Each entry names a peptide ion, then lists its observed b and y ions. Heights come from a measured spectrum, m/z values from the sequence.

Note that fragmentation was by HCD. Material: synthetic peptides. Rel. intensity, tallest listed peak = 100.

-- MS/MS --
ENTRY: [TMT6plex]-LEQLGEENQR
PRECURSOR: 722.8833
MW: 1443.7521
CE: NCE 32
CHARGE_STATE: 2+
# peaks
175.119 | 72 "y1",
303.178 | 13 "y2",
343.254 | 76 "b1",
417.220 | 63 "y3",
472.297 | 87 "b2",
546.263 | 51 "y4",
600.355 | 88 "b3",
675.306 | 7 "y5",
713.440 | 85 "b4",
732.327 | 59 "y6",
770.461 | 39 "b5",
845.411 | 46 "y7",
899.504 | 91 "b6",
973.470 | 66 "y8",
1028.546 | 74 "b7",
1102.512 | 100 "y9",
1142.589 | 40 "b8",
1270.648 | 43 "b9"

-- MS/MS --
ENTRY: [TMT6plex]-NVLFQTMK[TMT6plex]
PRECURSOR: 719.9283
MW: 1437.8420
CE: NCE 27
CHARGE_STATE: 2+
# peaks
344.213 | 51 "b1",
376.276 | 80 "y1",
443.282 | 100 "b2",
507.316 | 25 "y2",
556.366 | 94 "b3",
608.364 | 43 "y3",
703.434 | 58 "b4",
736.422 | 45 "y4",
831.493 | 35 "b5",
883.491 | 69 "y5",
932.540 | 16 "b6",
996.575 | 48 "y6",
1063.581 | 18 "b7",
1095.643 | 19 "y7"

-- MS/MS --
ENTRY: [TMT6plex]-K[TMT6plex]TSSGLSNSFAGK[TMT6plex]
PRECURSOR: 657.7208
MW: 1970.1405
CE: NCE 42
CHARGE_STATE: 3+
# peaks
294.218 | 5 "b1²⁺",
344.742 | 4 "b2²⁺",
376.276 | 32 "y1",
388.258 | 15 "b3²⁺",
431.774 | 21 "b4²⁺",
433.297 | 84 "y2",
460.284 | 79 "b5²⁺",
504.334 | 100 "y3",
516.826 | 40 "b6²⁺",
560.342 | 33 "b7²⁺",
587.428 | 19 "b1",
617.364 | 51 "b8²⁺",
651.403 | 33 "y4",
660.880 | 22 "b9²⁺",
688.476 | 3 "b2",
738.435 | 26 "y5",
769.933 | 3 "b11²⁺",
852.478 | 11 "y6",
862.540 | 7 "b4",
919.561 | 20 "b5",
939.510 | 12 "y7",
1032.645 | 10 "b6",
1119.677 | 7 "b7",
1233.720 | 3 "b8"

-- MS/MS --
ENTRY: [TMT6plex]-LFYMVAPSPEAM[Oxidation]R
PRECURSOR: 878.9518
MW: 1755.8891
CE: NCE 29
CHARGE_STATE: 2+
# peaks
175.119 | 25 "y1",
322.154 | 2 "y2",
343.254 | 100 "b1",
393.191 | 28 "y3",
490.323 | 67 "b2",
619.287 | 5 "y5",
653.386 | 54 "b3",
706.319 | 3 "y6",
784.427 | 64 "b4",
803.372 | 51 "y7",
874.409 | 42 "y8",
883.495 | 72 "b5",
954.532 | 76 "b6",
973.477 | 19 "y9",
1104.518 | 13 "y10",
1138.617 | 10 "b8",
1267.581 | 13 "y11",
1364.712 | 7 "b10",
1414.649 | 12 "y12",
1435.749 | 2 "b11"

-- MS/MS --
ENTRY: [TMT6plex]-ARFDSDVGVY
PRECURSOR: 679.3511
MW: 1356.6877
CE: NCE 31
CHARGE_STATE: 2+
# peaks
182.081 | 18 "y1",
281.150 | 6 "y2",
338.171 | 1 "y3",
403.722 | 2 "b5²⁺",
457.308 | 1 "b2",
461.235 | 93 "b6²⁺",
510.769 | 14 "b7²⁺",
539.280 | 100 "b8²⁺",
588.814 | 68 "b9²⁺",
719.404 | 6 "b4",
806.436 | 1 "b5",
921.463 | 24 "b6",
1020.531 | 8 "b7",
1077.553 | 45 "b8",
1176.621 | 8 "b9"

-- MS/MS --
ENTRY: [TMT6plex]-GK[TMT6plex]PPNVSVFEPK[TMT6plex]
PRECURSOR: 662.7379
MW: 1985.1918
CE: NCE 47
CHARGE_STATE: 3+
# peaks
237.168 | 4 "y2²⁺",
287.192 | 9 "b1",
322.728 | 13 "b2²⁺",
371.255 | 5 "b3²⁺",
376.276 | 25 "y1",
419.781 | 1 "b4²⁺",
473.328 | 100 "y2",
476.803 | 61 "b5²⁺",
526.337 | 19 "b6²⁺",
569.853 | 24 "b7²⁺",
602.371 | 6 "y3",
619.387 | 4 "b8²⁺",
644.450 | 16 "b2",
671.882 | 1 "y10²⁺",
749.440 | 8 "y4",
848.508 | 2 "y5",
935.540 | 3 "y6",
952.598 | 4 "b5",
1138.698 | 2 "b7"

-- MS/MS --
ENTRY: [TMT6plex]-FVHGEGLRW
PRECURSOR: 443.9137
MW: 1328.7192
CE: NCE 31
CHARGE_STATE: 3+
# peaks
205.097 | 3 "y1",
307.187 | 22 "b3²⁺",
335.697 | 10 "b4²⁺",
377.239 | 44 "b1",
400.219 | 4 "b5²⁺",
427.717 | 10 "y7²⁺",
428.729 | 7 "b6²⁺",
476.307 | 100 "b2",
531.304 | 45 "y4",
613.366 | 3 "b3",
660.346 | 13 "y5",
717.368 | 76 "y6",
854.427 | 5 "y7"

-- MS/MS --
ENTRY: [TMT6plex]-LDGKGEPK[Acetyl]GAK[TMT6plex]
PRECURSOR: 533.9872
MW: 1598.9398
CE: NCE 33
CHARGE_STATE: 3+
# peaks
322.202 | 1 "b4²⁺",
337.724 | 6 "y4²⁺",
376.276 | 14 "y1",
386.250 | 100 "y5²⁺",
415.234 | 5 "b6²⁺",
447.313 | 8 "y2",
463.761 | 2 "b7²⁺",
504.334 | 60 "y3",
548.814 | 7 "b8²⁺",
577.324 | 2 "b9²⁺",
643.398 | 4 "b4",
674.440 | 9 "y4",
771.493 | 29 "y5",
829.462 | 32 "b6"